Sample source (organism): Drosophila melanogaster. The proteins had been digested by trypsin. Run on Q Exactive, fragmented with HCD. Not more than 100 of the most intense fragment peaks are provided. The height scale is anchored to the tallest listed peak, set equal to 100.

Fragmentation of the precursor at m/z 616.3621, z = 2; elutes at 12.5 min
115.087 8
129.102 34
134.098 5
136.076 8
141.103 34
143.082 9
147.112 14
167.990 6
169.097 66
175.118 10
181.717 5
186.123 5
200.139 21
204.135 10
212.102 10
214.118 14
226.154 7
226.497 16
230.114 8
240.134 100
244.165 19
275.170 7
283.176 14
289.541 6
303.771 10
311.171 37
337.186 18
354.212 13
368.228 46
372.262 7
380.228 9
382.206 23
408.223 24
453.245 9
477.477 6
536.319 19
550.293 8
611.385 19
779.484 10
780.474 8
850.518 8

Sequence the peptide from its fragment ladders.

The precursor m/z of 616.3621 at charge 2+ translates to a neutral mass of 1230.710 Da.

y-ion series, C-terminus onward, starting at 19.018 (water plus a proton):
y1 147.112: +128.094 = K
y2 244.165: +97.053 = P
y3 372.262: +128.097 = K
y? 611.385: +239.123 = an unresolved gap
y? 779.484: +168.099 = a gap consistent with A + P
y? 850.518: +71.034 = A
Going from the last y ion to the whole peptide (MH+): 381.20 = an unresolved gap

From a start of one proton (1.007), the b ions read from the N-terminal end:
b2 169.097: +168.090 = a gap consistent with A + P
b3 240.134: +71.037 = A
b4 311.171: +71.037 = A
b5 382.206: +71.035 = A
b6 453.245: +71.039 = A
b7 550.293: +97.048 = P

From b 550.293, y 611.385 and the neutral mass: 71.05 = A

So far the sequence reads [168.090 Da]AAAAPA[239.123 Da]KPK, with masses in place of the unread parts.

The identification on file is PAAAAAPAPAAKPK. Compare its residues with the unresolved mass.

PA weighs 168.090, for the gap of 168.090.
PAA weighs 239.127, for the gap of 239.123.
Peptide mass: 1230.708 Da (calculated).

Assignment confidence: firm, 99%
Fragment ions: y1 147.112, y2 244.165, y3 372.262, y6 611.385, y8 779.484, y9 850.518, b2 169.097, b3 240.134, b4 311.171, b5 382.206, b6 453.245, b7 550.293, y1-18 129.102, y2-18 226.154, a2 141.103, a4 283.176, a5 354.212, int AA-28 115.087, int AA 143.082, int AK 200.139, int AAA 214.118, int APAP 337.186, int PAAK 368.228, int PAPAA 408.223, int PAPAAK 536.319